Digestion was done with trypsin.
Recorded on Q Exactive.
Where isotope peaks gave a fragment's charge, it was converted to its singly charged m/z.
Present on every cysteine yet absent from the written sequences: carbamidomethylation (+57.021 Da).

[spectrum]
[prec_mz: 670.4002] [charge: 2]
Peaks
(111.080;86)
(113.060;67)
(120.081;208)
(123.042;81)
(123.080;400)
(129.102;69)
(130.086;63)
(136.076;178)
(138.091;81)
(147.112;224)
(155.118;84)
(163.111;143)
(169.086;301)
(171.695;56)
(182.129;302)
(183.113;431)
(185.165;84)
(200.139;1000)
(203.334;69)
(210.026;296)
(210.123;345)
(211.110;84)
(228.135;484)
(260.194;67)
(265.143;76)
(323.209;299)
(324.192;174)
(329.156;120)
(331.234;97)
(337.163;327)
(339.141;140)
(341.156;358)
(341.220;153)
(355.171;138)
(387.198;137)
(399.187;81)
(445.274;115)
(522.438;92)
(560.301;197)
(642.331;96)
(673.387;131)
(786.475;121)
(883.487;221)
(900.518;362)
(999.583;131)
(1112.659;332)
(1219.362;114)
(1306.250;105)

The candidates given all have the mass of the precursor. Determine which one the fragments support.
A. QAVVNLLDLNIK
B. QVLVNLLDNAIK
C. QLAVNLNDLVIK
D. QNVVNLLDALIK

QVLVNLLDNAIK (B).

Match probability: 0.99
What each peak is: 129.102 is y1-H2O; 130.086 is y1-NH3; 147.112 is y1; 200.139 is a2; 210.123 is b2-H2O; 211.110 is b2-NH3; 228.135 is b2; 260.194 is y2; 323.209 is b3-H2O; 324.192 is b3-NH3; 331.234 is y3; 341.220 is b3; 445.274 is y4; 560.301 is y5; 673.387 is y6; 786.475 is y7; 883.487 is y8-NH3; 900.518 is y8; 999.583 is y9; 1112.659 is y10